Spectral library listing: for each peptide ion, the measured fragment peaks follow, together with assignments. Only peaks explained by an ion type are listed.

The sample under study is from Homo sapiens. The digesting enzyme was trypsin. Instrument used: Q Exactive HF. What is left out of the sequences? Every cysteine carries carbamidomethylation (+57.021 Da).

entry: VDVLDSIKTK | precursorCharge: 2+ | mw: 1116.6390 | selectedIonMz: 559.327
mz 129.103 intensity 999 (y1-H2O)
mz 147.113 intensity 153 (y1)
mz 187.108 intensity 477 (a2)
mz 215.103 intensity 872 (b2)
mz 314.172 intensity 223 (b3)
mz 316.148 intensity 111 (internal-LDS)
mz 376.256 intensity 180 (y3)
mz 550.812 intensity 380 (p-NH3++)
mz 576.372 intensity 162 (y5)
mz 691.395 intensity 494 (y6)
mz 804.478 intensity 622 (y7)
mz 1018.581 intensity 188 (y9)
How sure: secure, 99%

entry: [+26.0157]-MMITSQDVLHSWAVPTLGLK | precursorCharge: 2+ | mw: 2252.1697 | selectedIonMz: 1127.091
mz 110.072 intensity 20 (immonium H)
mz 129.101 intensity 80 (y1-H2O)
mz 130.068 intensity 144 (a1)
mz 147.112 intensity 108 (y1)
mz 158.064 intensity 23 (b1)
mz 215.140 intensity 28 (internal-IT)
mz 260.197 intensity 24 (y2)
mz 261.109 intensity 360 (a2)
mz 289.103 intensity 580 (b2)
mz 317.217 intensity 185 (y3)
mz 369.213 intensity 82 (internal-AVPT)
mz 374.189 intensity 31 (a3)
mz 402.186 intensity 260 (b3)
mz 430.301 intensity 141 (y4)
mz 432.173 intensity 40 (internal-TSQD)
mz 482.295 intensity 37 (internal-PTLGL)
mz 485.224 intensity 32 (b4-H2O)
mz 503.234 intensity 236 (b4)
mz 572.256 intensity 49 (b5-H2O)
mz 610.390 intensity 44 (y6-H2O)
mz 628.402 intensity 999 (y6)
mz 727.468 intensity 104 (y7)
mz 798.504 intensity 102 (y8)
mz 833.355 intensity 267 (b7)
mz 917.484 intensity 24 (y17-H2O++)
mz 932.414 intensity 107 (b8)
mz 984.580 intensity 95 (y9)
mz 1045.492 intensity 28 (b9)
mz 1071.623 intensity 201 (y10)
mz 1182.556 intensity 99 (b10)
mz 1208.677 intensity 206 (y11)
mz 1269.582 intensity 113 (b11)
mz 1321.740 intensity 135 (y12)
mz 1526.687 intensity 146 (b13)
mz 1535.854 intensity 32 (y14)
mz 1625.765 intensity 262 (b14)
mz 1750.924 intensity 33 (y16)
mz 1851.960 intensity 32 (y17)
How sure: probable, 90%